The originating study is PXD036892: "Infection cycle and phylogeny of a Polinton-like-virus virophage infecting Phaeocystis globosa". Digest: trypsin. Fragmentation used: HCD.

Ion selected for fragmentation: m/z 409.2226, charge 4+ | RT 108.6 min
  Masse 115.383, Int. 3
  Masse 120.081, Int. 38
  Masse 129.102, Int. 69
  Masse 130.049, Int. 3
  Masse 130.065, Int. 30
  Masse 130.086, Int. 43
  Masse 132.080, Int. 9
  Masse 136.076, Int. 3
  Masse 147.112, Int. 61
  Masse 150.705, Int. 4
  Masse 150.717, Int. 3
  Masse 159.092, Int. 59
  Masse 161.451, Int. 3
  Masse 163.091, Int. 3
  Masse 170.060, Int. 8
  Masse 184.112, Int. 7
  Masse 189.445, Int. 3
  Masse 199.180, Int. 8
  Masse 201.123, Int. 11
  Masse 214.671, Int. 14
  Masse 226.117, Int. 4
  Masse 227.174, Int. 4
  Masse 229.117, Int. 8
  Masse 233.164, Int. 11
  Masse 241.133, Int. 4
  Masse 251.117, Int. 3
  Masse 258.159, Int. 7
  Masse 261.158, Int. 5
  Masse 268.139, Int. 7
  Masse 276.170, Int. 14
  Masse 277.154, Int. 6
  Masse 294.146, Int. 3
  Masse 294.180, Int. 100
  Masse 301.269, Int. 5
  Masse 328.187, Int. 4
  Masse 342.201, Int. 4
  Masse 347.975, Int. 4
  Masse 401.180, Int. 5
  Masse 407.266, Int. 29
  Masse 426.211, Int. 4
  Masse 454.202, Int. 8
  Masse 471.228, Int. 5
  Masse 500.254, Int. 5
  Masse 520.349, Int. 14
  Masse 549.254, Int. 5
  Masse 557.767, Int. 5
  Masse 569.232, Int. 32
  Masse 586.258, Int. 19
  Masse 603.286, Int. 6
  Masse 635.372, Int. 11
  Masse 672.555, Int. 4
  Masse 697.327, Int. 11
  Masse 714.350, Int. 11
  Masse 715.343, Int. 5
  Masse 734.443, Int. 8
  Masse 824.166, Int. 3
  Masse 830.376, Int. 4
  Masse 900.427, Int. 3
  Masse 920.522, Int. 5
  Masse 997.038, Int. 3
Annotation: 147.11 is y1 +K; 294.18 is y2 +F; 407.27 is y3 +I; 520.35 is y4 +L; 635.37 is y5 +D; 734.44 is y6 +V; 920.52 is y7 +W; 471.23 is b4; 586.26 is b5 +D; 714.35 is b6 +K; 900.43 is b7 +W; 500.25 is b8(2+) +V; 557.77 is b9(2+) +D; 129.10 is y1-H2O; 130.09 is y1-NH3; 276.17 is y2-H2O; 277.15 is y2-NH3; 268.14 is b2-NH3; 454.20 is b4-NH3; 569.23 is b5-NH3; 697.33 is b6-NH3; 549.25 is b9-NH3(2+); 199.18 is internal LI-CO; 201.12 is internal DL-CO; 227.17 is internal LI; 229.12 is internal DL; 233.16 is internal IF-CO; 261.16 is internal IF; 328.19 is internal VDL; 342.20 is internal DLI; 401.18 is internal WVD; 120.08 is imm F; 159.09 is imm W
Top candidate: QRGEDKWVDLIFK
Confidence in the match: 0.99
Could also be: none found
Mods: none
Chemical formula: C75H116N20O21
Bond coverage: 9 of 12
Protein match: Elongation factor Tu, chloroplastic (tufA, A0A891ZN32)
Residues: 188-200
Precursor neutral mass: 1632.861 Da
Residues the ladder does not order: Q1-E4